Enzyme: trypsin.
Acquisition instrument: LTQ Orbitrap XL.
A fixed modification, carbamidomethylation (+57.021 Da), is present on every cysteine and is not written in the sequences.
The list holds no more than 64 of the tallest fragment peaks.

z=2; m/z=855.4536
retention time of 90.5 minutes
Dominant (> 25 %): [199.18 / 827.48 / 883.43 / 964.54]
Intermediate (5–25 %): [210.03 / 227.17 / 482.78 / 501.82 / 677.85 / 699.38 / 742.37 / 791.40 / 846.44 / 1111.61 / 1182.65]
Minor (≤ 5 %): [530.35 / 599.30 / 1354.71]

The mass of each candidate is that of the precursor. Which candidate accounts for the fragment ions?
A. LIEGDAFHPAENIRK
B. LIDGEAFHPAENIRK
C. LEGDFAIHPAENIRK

A = LIEGDAFHPAENIRK.

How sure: high
Peak identities: y4 = 530.35, y7 = 827.48, y8 = 964.54, y8^2 = 482.78, y9 = 1111.61, y10 = 1182.65, y12 = 1354.71, y12^2 = 677.85, y13^2 = 742.37, b2 = 227.17, b6 = 599.30, b8 = 883.43, a2 = 199.18, prec-18^2 = 846.44